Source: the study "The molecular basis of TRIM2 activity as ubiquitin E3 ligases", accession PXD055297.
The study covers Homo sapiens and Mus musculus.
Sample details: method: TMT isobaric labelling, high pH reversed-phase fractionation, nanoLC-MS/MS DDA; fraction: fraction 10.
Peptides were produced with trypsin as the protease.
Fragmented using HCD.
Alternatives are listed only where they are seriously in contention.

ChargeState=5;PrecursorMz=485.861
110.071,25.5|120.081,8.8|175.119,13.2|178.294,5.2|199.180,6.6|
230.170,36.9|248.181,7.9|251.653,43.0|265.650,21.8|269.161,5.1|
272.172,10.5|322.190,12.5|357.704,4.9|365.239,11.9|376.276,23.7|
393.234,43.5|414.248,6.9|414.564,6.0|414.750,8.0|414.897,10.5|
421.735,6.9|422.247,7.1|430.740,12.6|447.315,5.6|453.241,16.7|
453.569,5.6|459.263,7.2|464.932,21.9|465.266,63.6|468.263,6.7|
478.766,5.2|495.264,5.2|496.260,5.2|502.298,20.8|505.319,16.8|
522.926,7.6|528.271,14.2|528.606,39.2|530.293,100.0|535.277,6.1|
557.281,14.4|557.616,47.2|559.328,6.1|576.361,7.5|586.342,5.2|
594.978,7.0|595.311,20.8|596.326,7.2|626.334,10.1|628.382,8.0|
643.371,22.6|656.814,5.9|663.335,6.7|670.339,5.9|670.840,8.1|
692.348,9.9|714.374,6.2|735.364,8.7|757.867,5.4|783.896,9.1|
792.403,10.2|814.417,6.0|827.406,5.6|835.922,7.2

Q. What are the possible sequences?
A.
1. [TMT6plex]-YHLLSPEDREELAGGTRPR: firm

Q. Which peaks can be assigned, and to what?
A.
110.071	Imm-H
175.119	y1
230.170	whole tag
265.650	b2^2
272.172	y2
322.190	b3^2
357.704	y7^2
365.239	a1
393.234	b1
414.248	y8^2
414.564	y11^3
422.247	b5^2
478.766	y9^2
502.298	a2
528.271	y14^3
530.293	b2
557.281	y15^3
586.342	y5
594.978	b13^3
626.334	y6-17
643.371	b3
670.339	y12-17^2
670.840	y12-17^2 M+1

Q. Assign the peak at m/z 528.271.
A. Peak m/z 528.271 -> y14^3: the last 14 residues (PEDREELAGGTRPR), charge 3+.

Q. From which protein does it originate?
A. Kelch-like protein 7 (Klhl7, Q8BUL5, Mus musculus), residues 269 to 287.

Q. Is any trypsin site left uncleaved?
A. 1; cleavage was missed after R9.